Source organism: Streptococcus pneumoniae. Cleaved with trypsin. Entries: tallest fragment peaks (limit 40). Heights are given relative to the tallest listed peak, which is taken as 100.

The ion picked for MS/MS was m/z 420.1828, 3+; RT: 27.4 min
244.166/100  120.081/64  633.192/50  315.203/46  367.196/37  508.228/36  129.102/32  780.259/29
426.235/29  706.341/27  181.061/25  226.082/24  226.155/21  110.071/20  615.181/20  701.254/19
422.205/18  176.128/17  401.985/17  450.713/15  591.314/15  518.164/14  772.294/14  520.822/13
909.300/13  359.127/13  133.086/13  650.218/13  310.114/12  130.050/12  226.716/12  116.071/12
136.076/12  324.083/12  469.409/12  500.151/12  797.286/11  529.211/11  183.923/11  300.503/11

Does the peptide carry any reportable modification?
No, nothing to report.

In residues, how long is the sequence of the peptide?
The peptide is 11 residues long.

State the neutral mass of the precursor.
It comes to 1257.527 Da, via (m/z − 1.00728) × 3.

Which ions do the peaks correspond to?
244.166 [y_2 +PK], 315.203 [y_3 +A], 591.314 [y_5 +FE], 706.341 [y_6 +D], 422.205 [y_7++ +H], 450.713 [y_8++ +G], 508.228 [y_9++ +D], 129.102 [y_1-H2O], 226.155 [y_2-H2O], 426.235 [y_4-H2O], 226.082 [b_2-H2O], 650.218 [b_6-H2O], 797.286 [b_7-H2O], 310.114 [int DGH], 110.071 [imm. H], 120.081 [imm. F]

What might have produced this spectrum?
  ENDGHDFEAPK (confidence 99%)

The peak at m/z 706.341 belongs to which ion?
The ion y_6 gives the peak at m/z 706.341; it corresponds to the last 6 residues (DFEAPK), charge 1+.

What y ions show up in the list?
y2, y3, y5, y6, y7, y8 and y9.

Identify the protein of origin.
Endo-alpha-N-acetylgalactosaminidase (spr0328, Q8DR60), residues 62 to 72.

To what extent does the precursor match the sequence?
By calculation the m/z is 420.1827, which means an error of +0.3 ppm.